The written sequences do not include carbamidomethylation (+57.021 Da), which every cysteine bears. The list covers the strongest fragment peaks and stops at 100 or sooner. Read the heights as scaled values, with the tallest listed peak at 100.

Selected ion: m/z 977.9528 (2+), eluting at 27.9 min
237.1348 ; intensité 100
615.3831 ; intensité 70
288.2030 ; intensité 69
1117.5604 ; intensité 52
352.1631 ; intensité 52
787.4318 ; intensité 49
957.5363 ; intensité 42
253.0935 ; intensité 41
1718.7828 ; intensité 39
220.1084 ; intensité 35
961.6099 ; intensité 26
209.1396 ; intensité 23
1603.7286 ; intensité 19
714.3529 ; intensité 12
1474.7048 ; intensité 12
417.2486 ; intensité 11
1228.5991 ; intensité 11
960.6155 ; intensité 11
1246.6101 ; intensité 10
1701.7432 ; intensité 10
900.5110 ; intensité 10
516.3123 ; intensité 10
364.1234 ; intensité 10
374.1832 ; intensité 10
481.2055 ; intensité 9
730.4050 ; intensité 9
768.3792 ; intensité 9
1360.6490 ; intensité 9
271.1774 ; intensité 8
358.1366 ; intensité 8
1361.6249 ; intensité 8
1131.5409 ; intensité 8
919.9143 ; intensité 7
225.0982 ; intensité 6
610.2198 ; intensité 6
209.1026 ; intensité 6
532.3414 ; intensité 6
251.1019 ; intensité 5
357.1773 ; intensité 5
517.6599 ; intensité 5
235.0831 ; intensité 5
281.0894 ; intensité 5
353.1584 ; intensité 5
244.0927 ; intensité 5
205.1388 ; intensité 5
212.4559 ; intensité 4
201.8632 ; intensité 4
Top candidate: VHDENNECGIGDVVEIR [almost certain]
Modifications: only the fixed ones
Error: +3.1 ppm
Cleavages seen: 14 of 16
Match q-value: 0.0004
Neutral mass: 1953.891 Da
Termini: one end was not made by the enzyme
Order not fixed by the main ion series: V1-H2, I16-R17
Peak labels:
288.2030  y2
417.2486  y3
516.3123  y4
615.3831  y5
730.4050  y6
787.4318  y7
900.5110  y8
957.5363  y9
1117.5604  y10
1246.6101  y11
1360.6490  y12
1474.7048  y13
1603.7286  y14
1718.7828  y15
237.1348  b2
352.1631  b3
481.2055  b4
271.1774  y2-NH3
1228.5991  y11-H2O
1701.7432  y15-NH3
919.9143  y16-NH3(2+)
209.1396  a2
225.0982  int HD-CO
244.0927  int EN
253.0935  int HD
358.1366  int ENN

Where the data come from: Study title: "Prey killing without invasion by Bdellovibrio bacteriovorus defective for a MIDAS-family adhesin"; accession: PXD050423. Recorded for this sample: organism: Escherichia coli prey with Bdellovibrio bacteriovorus predator; strain: B. bacteriovorus HD100 Δbd0875 on E. coli S17-1; material: empty bdelloplasts enriched by Percoll gradient; genotype: predator deletion of bd0875 (MIDAS adhesin). The protease here was trypsin. Spectra were acquired by HCD fragmentation; the instrument was Q Exactive.